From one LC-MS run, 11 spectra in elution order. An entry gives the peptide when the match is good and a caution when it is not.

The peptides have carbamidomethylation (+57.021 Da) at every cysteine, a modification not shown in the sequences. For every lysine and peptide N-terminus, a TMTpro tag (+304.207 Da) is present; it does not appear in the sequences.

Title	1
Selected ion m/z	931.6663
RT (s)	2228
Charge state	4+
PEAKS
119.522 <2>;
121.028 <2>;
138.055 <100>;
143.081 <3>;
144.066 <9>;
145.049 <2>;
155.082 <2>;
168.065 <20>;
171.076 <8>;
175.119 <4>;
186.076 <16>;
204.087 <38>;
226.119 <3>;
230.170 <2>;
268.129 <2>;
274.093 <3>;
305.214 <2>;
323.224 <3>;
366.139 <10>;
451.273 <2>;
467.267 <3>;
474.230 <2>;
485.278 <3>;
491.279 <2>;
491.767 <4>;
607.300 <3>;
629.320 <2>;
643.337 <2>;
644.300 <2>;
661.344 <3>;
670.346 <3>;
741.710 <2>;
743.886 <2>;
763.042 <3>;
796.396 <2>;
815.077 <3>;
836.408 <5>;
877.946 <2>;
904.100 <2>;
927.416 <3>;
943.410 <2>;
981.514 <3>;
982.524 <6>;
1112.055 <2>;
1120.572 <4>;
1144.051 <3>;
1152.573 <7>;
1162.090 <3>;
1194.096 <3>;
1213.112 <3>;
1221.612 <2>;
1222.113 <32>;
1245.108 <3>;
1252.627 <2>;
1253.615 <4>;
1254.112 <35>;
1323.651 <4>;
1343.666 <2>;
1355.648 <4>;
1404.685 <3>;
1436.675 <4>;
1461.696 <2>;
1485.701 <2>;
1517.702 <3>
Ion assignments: none made
Potential peptides: unidentified

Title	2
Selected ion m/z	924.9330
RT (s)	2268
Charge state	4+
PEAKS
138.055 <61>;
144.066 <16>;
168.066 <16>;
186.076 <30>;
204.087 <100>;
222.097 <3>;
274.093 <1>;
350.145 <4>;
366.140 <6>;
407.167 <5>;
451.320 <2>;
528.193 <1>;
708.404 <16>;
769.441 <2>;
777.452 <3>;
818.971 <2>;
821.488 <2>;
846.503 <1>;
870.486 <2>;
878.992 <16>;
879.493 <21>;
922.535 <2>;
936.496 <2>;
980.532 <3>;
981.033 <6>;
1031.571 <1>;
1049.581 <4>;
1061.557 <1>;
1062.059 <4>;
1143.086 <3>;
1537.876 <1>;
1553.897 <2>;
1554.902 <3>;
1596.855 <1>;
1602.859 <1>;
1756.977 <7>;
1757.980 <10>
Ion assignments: [(451.320, "y1"), (708.404, "y3"), (821.488, "y4"), (922.535, "y5"), (846.503, "b6"), (138.055, "ox HexNAc fragment"), (144.066, "ox HexNAc fragment"), (168.066, "ox HexNAc-2H2O"), (186.076, "ox HexNAc-H2O"), (204.087, "ox HexNAc"), (366.140, "ox HexHexNAc"), (528.193, "ox Hex2HexNAc"), (777.452, "Y0²⁺"), (878.992, "Y1²⁺"), (980.532, "Y2²⁺"), (1061.557, "Y3²⁺"), (1553.897, "Y0"), (1756.977, "Y1"), (879.493, "Y1²⁺ isotope"), (981.033, "Y2²⁺ isotope"), (1554.902, "Y0 isotope"), (1757.980, "Y1 isotope")]
Potential peptides:
  GGNVTLPCK plus an N-glycan near 2143 Da; its composition is open 0.90

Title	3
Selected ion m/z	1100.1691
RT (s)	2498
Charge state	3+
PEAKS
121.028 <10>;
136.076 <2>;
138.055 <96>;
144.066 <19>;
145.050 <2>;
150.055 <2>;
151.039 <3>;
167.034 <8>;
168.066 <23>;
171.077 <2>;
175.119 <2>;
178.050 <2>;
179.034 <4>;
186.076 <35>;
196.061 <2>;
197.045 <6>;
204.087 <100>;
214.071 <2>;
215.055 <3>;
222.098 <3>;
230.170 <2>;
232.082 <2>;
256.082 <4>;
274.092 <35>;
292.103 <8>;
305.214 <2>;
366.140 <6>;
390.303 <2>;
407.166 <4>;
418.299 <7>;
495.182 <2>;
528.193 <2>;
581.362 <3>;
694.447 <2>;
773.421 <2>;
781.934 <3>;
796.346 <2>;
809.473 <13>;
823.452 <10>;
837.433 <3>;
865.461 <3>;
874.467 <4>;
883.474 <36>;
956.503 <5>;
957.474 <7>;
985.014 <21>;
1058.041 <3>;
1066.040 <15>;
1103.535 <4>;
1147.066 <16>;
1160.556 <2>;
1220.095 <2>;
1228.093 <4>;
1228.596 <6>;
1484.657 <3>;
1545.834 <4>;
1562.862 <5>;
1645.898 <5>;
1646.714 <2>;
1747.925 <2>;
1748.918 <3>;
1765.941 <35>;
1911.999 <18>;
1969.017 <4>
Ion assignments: [(175.119, "y1"), (418.299, "b1"), (581.362, "b2"), (694.447, "b3"), (809.473, "b4"), (390.303, "a1"), (138.055, "ox HexNAc fragment"), (144.066, "ox HexNAc fragment"), (168.066, "ox HexNAc-2H2O"), (186.076, "ox HexNAc-H2O"), (204.087, "ox HexNAc"), (274.092, "ox NeuAc-H2O"), (292.103, "ox NeuAc"), (366.140, "ox HexHexNAc"), (528.193, "ox Hex2HexNAc"), (781.934, "Y0²⁺"), (883.474, "Y1²⁺"), (956.503, "Y1+Fuc²⁺"), (985.014, "Y2²⁺"), (1058.041, "Y2+Fuc²⁺"), (1066.040, "Y3²⁺"), (1147.066, "Y4²⁺"), (1228.093, "Y5²⁺"), (1562.862, "Y0"), (1765.941, "Y1"), (1911.999, "Y1+Fuc"), (1969.017, "Y2"), (136.076, "Imm-Y"), (305.214, "cleaved tag"), (1228.596, "Y5²⁺ isotope")]
Potential peptides:
  LYLDHNN[Glycan:HexNAc4Hex3Fuc1NeuAc1]LTR 0.90

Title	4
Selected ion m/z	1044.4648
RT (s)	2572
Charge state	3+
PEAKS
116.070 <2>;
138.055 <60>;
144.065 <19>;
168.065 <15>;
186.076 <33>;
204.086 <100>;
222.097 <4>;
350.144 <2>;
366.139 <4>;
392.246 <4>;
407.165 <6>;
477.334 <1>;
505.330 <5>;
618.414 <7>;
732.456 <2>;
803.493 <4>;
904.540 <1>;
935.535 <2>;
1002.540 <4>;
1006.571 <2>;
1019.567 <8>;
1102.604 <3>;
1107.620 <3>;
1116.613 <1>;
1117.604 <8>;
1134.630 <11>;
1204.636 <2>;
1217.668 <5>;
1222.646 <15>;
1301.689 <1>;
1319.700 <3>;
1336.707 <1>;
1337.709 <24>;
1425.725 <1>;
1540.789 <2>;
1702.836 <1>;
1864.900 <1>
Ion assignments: [(116.070, "y1"), (392.246, "b1"), (505.330, "b2"), (618.414, "b3"), (732.456, "b4"), (803.493, "b5"), (904.540, "b6"), (1019.567, "b7"), (1002.540, "b7-NH3"), (477.334, "a2"), (138.055, "ox HexNAc fragment"), (144.065, "ox HexNAc fragment"), (168.065, "ox HexNAc-2H2O"), (186.076, "ox HexNAc-H2O"), (204.086, "ox HexNAc"), (366.139, "ox HexHexNAc"), (1134.630, "Y0"), (1337.709, "Y1"), (1540.789, "Y2"), (1702.836, "Y3"), (1864.900, "Y4")]
Potential peptides:
  SIINATDP carrying about 1997 Da of N-glycan of unsettled composition 0.90

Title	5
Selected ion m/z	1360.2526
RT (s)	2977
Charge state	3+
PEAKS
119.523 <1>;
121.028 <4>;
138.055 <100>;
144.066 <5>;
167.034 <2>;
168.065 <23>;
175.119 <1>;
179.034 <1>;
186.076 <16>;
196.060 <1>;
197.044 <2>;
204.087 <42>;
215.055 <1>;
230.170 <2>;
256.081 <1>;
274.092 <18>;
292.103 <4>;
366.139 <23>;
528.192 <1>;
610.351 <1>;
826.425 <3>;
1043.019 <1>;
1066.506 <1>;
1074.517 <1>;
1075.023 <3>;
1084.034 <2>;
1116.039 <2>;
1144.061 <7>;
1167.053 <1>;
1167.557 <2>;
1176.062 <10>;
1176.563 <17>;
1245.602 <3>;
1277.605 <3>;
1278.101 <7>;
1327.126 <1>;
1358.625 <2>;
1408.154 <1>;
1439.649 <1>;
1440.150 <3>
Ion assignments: [(175.119, "y1"), (610.351, "b3"), (826.425, "b5"), (1074.517, "y9-NH3"), (138.055, "ox HexNAc fragment"), (144.066, "ox HexNAc fragment"), (168.065, "ox HexNAc-2H2O"), (186.076, "ox HexNAc-H2O"), (204.087, "ox HexNAc"), (366.139, "ox HexHexNAc"), (528.192, "ox Hex2HexNAc"), (1176.062, "Y1²⁺"), (1277.605, "Y2²⁺"), (1358.625, "Y3²⁺"), (1439.649, "Y4²⁺"), (1176.563, "Y1²⁺ isotope"), (1278.101, "Y2²⁺ isotope"), (1440.150, "Y4²⁺ isotope")]
Potential peptides:
  GTFTDCALANM[Oxidation]TEQIR with an N-glycan of about 1931 Da, composition not settled 0.90

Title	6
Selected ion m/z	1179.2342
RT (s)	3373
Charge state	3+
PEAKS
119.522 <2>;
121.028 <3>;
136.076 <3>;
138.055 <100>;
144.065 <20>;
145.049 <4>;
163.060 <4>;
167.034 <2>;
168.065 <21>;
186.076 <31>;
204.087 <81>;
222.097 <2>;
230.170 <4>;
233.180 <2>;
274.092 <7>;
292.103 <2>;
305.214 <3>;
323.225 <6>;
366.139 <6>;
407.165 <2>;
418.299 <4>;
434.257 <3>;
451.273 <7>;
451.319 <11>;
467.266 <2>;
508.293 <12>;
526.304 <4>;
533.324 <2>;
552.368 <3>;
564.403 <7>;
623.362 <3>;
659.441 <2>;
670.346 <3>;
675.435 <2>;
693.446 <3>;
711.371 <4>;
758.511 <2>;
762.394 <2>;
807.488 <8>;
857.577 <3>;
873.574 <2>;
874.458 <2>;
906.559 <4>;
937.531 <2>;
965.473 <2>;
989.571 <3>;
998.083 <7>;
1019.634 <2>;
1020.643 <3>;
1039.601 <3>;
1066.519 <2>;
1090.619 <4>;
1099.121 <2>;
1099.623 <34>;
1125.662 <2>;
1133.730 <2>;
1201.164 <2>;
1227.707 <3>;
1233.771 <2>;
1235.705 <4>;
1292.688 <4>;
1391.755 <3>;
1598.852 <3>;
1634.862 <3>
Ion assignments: [(451.319, "y1"), (564.403, "y2"), (693.446, "y3"), (807.488, "y4"), (906.559, "y5"), (1019.634, "y6"), (1233.771, "y8"), (434.257, "b1"), (533.324, "b2"), (762.394, "b4"), (675.435, "y3-H2O"), (138.055, "ox HexNAc fragment"), (144.065, "ox HexNAc fragment"), (168.065, "ox HexNAc-2H2O"), (186.076, "ox HexNAc-H2O"), (204.087, "ox HexNAc"), (366.139, "ox HexHexNAc"), (998.083, "Y0²⁺"), (1099.623, "Y1²⁺"), (1201.164, "Y2²⁺"), (305.214, "cleaved tag")]
Potential peptides:
  EVNDTLLVNELK carrying about 1541 Da of N-glycan of unsettled composition 0.90

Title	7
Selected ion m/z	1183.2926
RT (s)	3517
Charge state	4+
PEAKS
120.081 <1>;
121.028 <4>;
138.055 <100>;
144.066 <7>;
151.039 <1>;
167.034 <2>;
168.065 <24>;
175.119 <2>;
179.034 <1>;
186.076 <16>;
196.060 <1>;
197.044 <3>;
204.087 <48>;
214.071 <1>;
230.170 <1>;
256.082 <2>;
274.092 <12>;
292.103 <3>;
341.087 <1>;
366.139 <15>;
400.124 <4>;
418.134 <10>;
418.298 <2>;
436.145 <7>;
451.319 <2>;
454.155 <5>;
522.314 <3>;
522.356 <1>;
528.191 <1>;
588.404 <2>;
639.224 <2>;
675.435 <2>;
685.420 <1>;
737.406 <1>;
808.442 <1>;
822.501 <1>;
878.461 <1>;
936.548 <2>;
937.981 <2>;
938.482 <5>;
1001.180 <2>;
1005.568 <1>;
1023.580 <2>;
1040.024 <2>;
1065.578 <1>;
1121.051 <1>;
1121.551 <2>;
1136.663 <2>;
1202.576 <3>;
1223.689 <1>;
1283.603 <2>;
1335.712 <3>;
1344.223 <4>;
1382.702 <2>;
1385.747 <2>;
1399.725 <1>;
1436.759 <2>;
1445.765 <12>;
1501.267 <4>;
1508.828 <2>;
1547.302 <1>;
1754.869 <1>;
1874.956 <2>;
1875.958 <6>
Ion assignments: [(175.119, "y1"), (522.314, "y4"), (737.406, "y6"), (808.442, "y7"), (1065.578, "y10"), (418.298, "b1"), (588.404, "b3"), (675.435, "b4"), (822.501, "b5"), (936.548, "b6"), (1023.580, "b7"), (1136.663, "b8"), (1223.689, "b9"), (1508.828, "b12"), (1005.568, "b7-H2O"), (138.055, "ox HexNAc fragment"), (144.066, "ox HexNAc fragment"), (168.065, "ox HexNAc-2H2O"), (186.076, "ox HexNAc-H2O"), (204.087, "ox HexNAc"), (274.092, "ox NeuAc-H2O"), (292.103, "ox NeuAc"), (366.139, "ox HexHexNAc"), (528.191, "ox Hex2HexNAc"), (1344.223, "Y0²⁺"), (1445.765, "Y1²⁺"), (1547.302, "Y2²⁺"), (120.081, "Imm-F")]
Potential peptides:
  LGLSFNSISAVDN[Glycan:HexNAc4Hex4NeuAc2]GSLANTPHLR 0.90

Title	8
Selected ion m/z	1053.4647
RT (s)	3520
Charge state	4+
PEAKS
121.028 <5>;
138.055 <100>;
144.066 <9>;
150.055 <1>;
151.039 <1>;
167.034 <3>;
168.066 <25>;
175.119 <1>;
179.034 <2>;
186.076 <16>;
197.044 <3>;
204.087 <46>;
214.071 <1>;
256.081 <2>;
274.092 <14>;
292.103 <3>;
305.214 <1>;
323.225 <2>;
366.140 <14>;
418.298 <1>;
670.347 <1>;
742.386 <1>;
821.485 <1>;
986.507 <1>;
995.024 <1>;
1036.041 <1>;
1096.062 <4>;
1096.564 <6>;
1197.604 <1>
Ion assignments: [(175.119, "y1"), (742.386, "y5"), (418.298, "b1"), (138.055, "ox HexNAc fragment"), (144.066, "ox HexNAc fragment"), (168.066, "ox HexNAc-2H2O"), (186.076, "ox HexNAc-H2O"), (204.087, "ox HexNAc"), (366.140, "ox HexHexNAc"), (1096.062, "Y1²⁺"), (1197.604, "Y2²⁺"), (305.214, "cleaved tag"), (1096.564, "Y1²⁺ isotope")]
Potential peptides:
  LANLTQGEDQYYLR carrying about 2223 Da of N-glycan of unsettled composition 0.90

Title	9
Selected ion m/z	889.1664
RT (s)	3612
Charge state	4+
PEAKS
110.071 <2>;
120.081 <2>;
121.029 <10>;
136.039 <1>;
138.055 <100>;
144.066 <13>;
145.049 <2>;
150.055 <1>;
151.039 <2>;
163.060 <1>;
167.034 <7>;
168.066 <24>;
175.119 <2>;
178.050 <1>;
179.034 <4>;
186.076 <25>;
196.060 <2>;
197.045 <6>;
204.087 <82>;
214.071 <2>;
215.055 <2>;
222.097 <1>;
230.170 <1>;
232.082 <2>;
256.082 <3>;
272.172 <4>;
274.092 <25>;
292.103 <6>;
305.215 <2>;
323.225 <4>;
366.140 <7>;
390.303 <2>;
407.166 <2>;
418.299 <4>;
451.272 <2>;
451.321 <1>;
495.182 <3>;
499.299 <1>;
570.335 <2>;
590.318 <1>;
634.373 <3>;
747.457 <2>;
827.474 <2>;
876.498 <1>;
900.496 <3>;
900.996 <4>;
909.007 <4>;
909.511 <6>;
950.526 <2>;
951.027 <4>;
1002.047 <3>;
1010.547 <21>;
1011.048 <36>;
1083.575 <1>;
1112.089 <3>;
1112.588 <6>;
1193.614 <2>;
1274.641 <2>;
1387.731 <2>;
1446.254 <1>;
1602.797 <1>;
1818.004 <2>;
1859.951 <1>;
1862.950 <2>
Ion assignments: [(175.119, "y1"), (272.172, "y2"), (499.299, "y4"), (570.335, "y5"), (827.474, "y8"), (418.299, "b1"), (634.373, "b3"), (747.457, "b4"), (876.498, "b5"), (390.303, "a1"), (138.055, "ox HexNAc fragment"), (144.066, "ox HexNAc fragment"), (168.066, "ox HexNAc-2H2O"), (186.076, "ox HexNAc-H2O"), (204.087, "ox HexNAc"), (274.092, "ox NeuAc-H2O"), (292.103, "ox NeuAc"), (366.140, "ox HexHexNAc"), (909.007, "Y0²⁺"), (1010.547, "Y1²⁺"), (1083.575, "Y1+Fuc²⁺"), (1112.089, "Y2²⁺"), (305.215, "cleaved tag"), (909.511, "Y0²⁺ isotope"), (1011.048, "Y1²⁺ isotope"), (1112.588, "Y2²⁺ isotope")]
Potential peptides:
  ITDIEN[Glycan:HexNAc4Hex3Fuc1NeuAc1]GSLANIPR via the M+1 peak 0.90

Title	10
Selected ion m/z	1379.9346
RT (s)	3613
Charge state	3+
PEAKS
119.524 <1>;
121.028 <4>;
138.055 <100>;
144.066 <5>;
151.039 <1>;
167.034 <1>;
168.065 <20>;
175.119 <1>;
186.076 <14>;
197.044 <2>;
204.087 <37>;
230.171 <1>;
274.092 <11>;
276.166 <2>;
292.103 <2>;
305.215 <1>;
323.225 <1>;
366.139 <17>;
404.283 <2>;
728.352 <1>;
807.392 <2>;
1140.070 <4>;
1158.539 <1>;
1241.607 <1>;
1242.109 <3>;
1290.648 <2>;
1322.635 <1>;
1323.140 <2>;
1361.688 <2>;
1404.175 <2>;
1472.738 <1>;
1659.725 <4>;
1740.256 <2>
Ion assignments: [(175.119, "y1"), (276.166, "y2"), (404.283, "b1"), (807.392, "b4"), (1290.648, "b8"), (1361.688, "b9"), (138.055, "ox HexNAc fragment"), (144.066, "ox HexNAc fragment"), (168.065, "ox HexNAc-2H2O"), (186.076, "ox HexNAc-H2O"), (204.087, "ox HexNAc"), (366.139, "ox HexHexNAc"), (1140.070, "Y1²⁺"), (1241.607, "Y2²⁺"), (1322.635, "Y3²⁺"), (305.215, "cleaved tag"), (1242.109, "Y2²⁺ isotope"), (1323.140, "Y3²⁺ isotope")]
Potential peptides:
  VCQDCPLLAPLNDTR carrying about 2061 Da of N-glycan of unsettled composition, taking the precursor as the M+1 isotope peak 0.90

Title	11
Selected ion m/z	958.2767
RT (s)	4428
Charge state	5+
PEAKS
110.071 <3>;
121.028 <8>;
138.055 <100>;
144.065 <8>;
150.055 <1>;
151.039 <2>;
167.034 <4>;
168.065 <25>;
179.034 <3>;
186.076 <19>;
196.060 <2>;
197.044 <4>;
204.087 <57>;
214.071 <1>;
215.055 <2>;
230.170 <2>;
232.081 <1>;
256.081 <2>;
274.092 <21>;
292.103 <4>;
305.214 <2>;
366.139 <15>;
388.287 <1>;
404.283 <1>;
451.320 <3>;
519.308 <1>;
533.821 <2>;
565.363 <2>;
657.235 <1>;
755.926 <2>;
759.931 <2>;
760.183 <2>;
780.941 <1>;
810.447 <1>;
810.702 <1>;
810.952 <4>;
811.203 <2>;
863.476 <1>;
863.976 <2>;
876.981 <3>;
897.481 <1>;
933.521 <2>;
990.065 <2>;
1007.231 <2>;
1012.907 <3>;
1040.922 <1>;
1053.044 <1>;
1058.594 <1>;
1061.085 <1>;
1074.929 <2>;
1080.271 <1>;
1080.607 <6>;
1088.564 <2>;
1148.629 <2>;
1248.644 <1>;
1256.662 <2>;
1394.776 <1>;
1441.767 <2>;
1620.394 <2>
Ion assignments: none made
Potential peptides: no confident match

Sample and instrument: This sample is of Homo sapiens origin. Sample details: material: aortic valve leaflet; extract: guanidine HCl extract, glycopeptide enriched (HILIC-Z); multiplexed groups: control valve, noncalcified and calcified regions of diseased valve, pooled reference. The proteins underwent trypsin digestion. MS instrument: Orbitrap Ascend | fragmentation: HCD.